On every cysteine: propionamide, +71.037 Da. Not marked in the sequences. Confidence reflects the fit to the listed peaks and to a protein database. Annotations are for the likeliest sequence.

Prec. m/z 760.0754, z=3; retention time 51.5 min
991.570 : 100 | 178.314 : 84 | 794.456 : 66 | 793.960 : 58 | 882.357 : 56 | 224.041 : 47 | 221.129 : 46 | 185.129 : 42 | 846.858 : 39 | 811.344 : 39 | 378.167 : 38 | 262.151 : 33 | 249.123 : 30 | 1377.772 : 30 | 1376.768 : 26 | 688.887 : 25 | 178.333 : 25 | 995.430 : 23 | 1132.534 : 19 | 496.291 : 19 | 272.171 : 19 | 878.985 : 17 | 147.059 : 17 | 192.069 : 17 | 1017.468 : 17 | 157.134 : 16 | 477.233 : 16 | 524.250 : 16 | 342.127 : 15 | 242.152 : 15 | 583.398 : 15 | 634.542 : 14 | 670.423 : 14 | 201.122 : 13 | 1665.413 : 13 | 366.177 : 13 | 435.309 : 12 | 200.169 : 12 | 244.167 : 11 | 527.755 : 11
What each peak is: 272.171 y2 | 583.398 y5 | 670.423 y6 | 991.570 y9 | 496.291 y9^2+ | 1376.768 y13 | 688.887 y13^2+ | 793.960 y15^2+ | 185.129 b2 | 157.134 a2 | 794.456 y15^2+ isotope | 1377.772 y13 isotope
Assignment: LAVCSM[Oxidation]PIGQSLPSHSVIVPR 90%
PTMs: oxidation on M6 | Chemical formula: C99H168N28O29S2 | Precursor mass error: +3.1 ppm | Bonds covered: 7 of 20 | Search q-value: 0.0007 | Neutral mass: 2277.204 Da | Residues whose order the peaks leave open: L1-A2, V3-M6, P7-I8, G9-L12, P13-H15, V17-V19, P20-R21

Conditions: Sample conditions: organism: Arabidopsis thaliana; material: recombinant DMC1 protein purified from Escherichia coli; treatment: in vitro ubiquitination assay. Peptides were produced with trypsin as the protease. Tandem mass spectra were obtained on Orbitrap Fusion Lumos.